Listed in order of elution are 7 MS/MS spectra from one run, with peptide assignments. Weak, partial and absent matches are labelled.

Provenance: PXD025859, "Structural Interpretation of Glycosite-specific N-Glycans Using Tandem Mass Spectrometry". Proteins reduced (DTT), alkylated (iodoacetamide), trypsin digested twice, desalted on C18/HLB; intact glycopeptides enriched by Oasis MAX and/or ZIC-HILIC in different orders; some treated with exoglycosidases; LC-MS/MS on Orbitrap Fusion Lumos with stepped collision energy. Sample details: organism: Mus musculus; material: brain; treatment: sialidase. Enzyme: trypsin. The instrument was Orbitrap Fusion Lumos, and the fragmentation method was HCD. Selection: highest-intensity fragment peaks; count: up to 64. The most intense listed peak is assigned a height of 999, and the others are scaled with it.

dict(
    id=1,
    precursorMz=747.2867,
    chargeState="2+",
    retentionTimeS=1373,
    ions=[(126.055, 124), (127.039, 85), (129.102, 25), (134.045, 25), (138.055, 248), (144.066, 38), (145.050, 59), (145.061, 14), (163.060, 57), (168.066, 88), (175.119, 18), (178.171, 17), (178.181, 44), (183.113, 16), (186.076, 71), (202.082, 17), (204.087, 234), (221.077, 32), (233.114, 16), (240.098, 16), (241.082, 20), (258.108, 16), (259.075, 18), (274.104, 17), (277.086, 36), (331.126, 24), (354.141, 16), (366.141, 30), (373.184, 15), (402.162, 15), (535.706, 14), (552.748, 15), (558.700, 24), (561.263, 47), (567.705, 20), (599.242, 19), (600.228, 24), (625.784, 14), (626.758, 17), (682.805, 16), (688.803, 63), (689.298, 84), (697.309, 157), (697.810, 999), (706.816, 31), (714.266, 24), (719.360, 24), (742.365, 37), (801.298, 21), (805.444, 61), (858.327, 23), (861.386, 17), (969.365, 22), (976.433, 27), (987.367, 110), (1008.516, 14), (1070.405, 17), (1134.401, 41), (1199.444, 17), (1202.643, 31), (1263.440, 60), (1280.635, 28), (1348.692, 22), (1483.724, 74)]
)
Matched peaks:
mz,ion
134.045,y1 +D
221.077,y2 +S
202.082,b2 +SN
331.126,b3 +E
402.162,y4-H2O
Peptide: SNEQNQEEDAQSD, 30%; another sequence or form, 70%

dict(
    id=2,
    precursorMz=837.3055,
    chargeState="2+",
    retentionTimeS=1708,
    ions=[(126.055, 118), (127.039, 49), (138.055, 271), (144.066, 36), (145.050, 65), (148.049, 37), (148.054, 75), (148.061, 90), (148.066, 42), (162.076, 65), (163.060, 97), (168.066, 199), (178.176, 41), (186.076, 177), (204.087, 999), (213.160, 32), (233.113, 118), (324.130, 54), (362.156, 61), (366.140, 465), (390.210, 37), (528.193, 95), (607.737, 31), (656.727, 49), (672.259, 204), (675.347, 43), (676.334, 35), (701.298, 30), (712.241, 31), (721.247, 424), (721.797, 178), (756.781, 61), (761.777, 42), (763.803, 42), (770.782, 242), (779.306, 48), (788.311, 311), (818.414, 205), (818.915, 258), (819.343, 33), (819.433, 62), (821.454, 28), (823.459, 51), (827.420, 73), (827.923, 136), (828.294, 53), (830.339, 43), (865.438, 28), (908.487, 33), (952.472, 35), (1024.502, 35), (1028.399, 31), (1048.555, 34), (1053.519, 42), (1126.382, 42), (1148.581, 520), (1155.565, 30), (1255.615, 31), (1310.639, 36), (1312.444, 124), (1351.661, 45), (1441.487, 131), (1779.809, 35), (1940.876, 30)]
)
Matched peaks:
mz,ion
233.113,y2 +VD
362.156,y3 +E
701.298,b9
830.339,b10 +E
1126.382,b12 +S[Phospho]E
1312.444,b14 +GE
656.727,b14(2+)
1441.487,b15 +E
721.247,b15(2+)
770.782,b16(2+) +V
1028.399,b12-H3PO4
607.737,b14-H3PO4(2+)
672.259,b15-H3PO4(2+)
712.241,b15-H2O(2+)
721.797,b16-H3PO4(2+)
761.777,b16-H2O(2+)
788.311,precursor-H3PO4(2+)
828.294,precursor-H2O(2+)
Peptide: RGGGSGGGDES[Phospho]EGEEVD, 90%
Precursor error: +6.8 ppm
Residues the ladder does not order: R1-D9, S11-E12, G13-E14

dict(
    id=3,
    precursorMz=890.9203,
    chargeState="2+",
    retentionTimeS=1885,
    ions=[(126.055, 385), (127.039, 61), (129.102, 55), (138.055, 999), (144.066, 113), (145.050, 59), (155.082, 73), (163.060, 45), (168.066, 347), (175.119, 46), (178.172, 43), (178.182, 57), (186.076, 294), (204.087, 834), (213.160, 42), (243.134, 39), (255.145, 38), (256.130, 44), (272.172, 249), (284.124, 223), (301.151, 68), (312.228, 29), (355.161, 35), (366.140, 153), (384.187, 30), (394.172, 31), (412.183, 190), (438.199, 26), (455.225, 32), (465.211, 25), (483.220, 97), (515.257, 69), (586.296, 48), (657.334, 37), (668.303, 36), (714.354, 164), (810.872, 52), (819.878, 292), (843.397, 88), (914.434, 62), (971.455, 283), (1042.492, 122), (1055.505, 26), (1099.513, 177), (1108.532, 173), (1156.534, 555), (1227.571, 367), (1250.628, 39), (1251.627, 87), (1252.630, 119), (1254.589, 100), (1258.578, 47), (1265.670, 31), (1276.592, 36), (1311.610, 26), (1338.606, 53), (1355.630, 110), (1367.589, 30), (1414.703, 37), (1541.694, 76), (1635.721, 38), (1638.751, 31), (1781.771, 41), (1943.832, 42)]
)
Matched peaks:
mz,ion
175.119,y1 +R
272.172,y2 +P
515.257,y5 +GGE
586.296,y6 +A
657.334,y7 +A
714.354,y8 +G
843.397,y9 +E
914.434,y10 +A
971.455,y11 +G
1042.492,y12 +A
1099.513,y13 +G
1156.534,y14 +G
1227.571,y15 +A
1355.630,y16 +Q
1541.694,y18 +GE
1638.751,y19 +P
819.878,y19(2+)
255.145,y2-NH3
384.187,y3-NH3
1338.606,y16-NH3
810.872,y19-H2O(2+)
284.124,PGE internal
355.161,APGE internal
412.183,PGEQ internal
483.220,PGEQA internal
Peptide: AAPGEQAGGAGAEGAAGGEPR, 99%
Precursor error: +7.0 ppm
Residues the ladder does not order: G4-E5, G17-E19

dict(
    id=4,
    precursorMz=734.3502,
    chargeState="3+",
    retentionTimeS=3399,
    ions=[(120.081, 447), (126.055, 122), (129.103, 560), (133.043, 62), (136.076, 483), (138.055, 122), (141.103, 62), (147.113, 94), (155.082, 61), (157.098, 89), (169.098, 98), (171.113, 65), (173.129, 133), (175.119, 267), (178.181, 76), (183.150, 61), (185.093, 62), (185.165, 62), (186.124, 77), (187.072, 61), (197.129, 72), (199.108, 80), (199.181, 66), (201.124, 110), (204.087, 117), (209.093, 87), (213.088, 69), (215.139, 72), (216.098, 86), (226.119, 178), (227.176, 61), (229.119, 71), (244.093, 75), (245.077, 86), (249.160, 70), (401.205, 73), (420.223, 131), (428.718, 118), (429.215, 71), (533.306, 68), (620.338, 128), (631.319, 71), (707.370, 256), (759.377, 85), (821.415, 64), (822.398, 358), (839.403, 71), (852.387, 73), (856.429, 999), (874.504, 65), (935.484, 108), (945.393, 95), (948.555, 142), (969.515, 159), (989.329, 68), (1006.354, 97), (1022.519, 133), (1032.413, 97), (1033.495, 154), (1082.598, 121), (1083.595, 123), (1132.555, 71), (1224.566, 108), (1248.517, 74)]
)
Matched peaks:
mz,ion
175.119,y1 +R
631.319,y5
759.377,y6 +Q
856.429,y7 +P
428.718,y7(2+)
969.515,y8 +I
1082.598,y9 +I
216.098,b2 +NT
1006.354,b9
839.403,y7-NH3
989.329,b9-NH3
133.043,Imm-C(cam)
1083.595,y9 13C
Peptide: NTNDANSC[Carbamidomethyl]Q[Deamidated]IIIPQNQ[Deamidated]VNR, 10%; NTNDANSC[Carbamidomethyl]Q[Deamidated]IIIPQNQVN[Deamidated]R, 10%; NTNDAN[Deamidated]SC[Carbamidomethyl]QIIIPQNQ[Deamidated]VNR, 10%; NTNDAN[Deamidated]SC[Carbamidomethyl]QIIIPQNQVN[Deamidated]R, 10%; another sequence or form, 60%
Positional isomers that this scan does not fully resolve.

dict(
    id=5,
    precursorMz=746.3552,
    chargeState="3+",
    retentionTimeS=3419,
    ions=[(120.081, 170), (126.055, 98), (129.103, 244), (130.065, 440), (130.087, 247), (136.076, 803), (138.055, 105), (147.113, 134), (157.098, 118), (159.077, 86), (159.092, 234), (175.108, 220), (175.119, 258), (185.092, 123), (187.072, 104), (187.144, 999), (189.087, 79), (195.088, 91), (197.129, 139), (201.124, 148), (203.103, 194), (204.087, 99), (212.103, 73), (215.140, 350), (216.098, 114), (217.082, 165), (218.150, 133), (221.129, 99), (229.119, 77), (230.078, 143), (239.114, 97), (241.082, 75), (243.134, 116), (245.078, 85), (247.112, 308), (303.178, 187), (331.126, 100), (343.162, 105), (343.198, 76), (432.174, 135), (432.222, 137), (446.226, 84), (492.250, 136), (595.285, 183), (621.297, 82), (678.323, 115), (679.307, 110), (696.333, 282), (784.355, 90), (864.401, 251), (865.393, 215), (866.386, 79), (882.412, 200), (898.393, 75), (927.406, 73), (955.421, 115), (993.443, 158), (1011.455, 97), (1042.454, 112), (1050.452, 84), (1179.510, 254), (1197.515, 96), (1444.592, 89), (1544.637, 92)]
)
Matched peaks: -
Peptide: not identified

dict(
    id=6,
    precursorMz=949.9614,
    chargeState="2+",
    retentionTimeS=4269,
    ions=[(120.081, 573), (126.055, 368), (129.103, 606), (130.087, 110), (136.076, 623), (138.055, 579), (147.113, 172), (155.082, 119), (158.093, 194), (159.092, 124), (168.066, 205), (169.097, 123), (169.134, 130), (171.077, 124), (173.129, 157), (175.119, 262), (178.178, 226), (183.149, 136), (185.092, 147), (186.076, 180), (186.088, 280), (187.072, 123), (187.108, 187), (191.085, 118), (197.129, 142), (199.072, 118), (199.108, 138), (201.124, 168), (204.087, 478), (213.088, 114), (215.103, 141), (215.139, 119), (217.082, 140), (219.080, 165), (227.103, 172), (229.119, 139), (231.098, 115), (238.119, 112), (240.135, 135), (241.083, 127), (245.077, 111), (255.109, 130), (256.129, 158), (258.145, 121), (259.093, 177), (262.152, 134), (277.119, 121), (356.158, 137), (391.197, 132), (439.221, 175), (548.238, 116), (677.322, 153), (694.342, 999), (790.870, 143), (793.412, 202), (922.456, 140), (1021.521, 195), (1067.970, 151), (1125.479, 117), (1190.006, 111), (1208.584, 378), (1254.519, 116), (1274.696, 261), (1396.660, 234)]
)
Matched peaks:
mz,ion
147.113,y1 +K
439.221,y3 +YQ[Deamidated]
694.342,y6 +PSA
793.412,y7 +V
922.456,y8 +Q[Deamidated]
1021.521,y9 +V
186.088,b2 +NA
129.103,y1-H2O
130.087,y1-NH3
258.145,y2-H2O
677.322,y6-NH3
255.109,b3-H2O
356.158,b4-H2O
158.093,a2
238.119,PSA-H2O internal
256.129,PSA internal
548.238,PSAYQ[Deamidated] internal
120.081,Imm-F
136.076,Imm-Y
Peptide: NASTFEEVVQ[Deamidated]VPSAYQ[Deamidated]K, 90%
Precursor error: +7.2 ppm
Residues the ladder does not order: N1-A2, S3-V8, P12-A14, Y15-Q16

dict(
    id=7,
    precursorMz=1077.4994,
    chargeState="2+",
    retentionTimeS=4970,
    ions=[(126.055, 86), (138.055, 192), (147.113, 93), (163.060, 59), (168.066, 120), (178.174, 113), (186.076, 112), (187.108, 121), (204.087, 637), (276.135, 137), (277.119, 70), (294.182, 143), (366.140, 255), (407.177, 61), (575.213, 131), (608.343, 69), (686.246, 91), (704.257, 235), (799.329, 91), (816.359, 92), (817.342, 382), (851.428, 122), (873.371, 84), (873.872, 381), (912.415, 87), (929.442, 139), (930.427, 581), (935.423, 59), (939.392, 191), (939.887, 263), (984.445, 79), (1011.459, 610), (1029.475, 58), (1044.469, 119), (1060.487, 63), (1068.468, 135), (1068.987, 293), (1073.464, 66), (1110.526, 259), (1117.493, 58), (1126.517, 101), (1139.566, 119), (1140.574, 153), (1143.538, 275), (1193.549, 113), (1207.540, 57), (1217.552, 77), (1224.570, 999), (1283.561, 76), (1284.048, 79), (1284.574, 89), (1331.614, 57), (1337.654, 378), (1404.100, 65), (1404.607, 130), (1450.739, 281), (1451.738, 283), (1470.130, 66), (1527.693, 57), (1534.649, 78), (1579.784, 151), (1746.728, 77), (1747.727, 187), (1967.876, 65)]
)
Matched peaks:
mz,ion
147.113,y1 +K
294.182,y2 +F
608.343,y5 +NSL
851.428,y7 +NE
1011.459,y8 +C[Carbamidomethyl]
1110.526,y9 +V
1224.570,y10 +N
1337.654,y11 +I
1450.739,y12 +L
1579.784,y13 +E
575.213,b5
704.257,b6 +E
817.342,b7 +L
930.427,b8 +I
1044.469,b9 +N
1143.538,b10 +V
1747.727,b15
1207.540,y10-NH3
686.246,b6-H2O
799.329,b7-H2O
912.415,b8-H2O
1126.517,b10-NH3
1068.987,precursor-NH3(2+)
1451.738,y12 13C
Peptide: GQ[Deamidated]C[Carbamidomethyl]DLELINVC[Carbamidomethyl]NENSLFK, 95%
Precursor error: +3.4 ppm
Residues the ladder does not order: G1-L5, N12-E13, N14-S15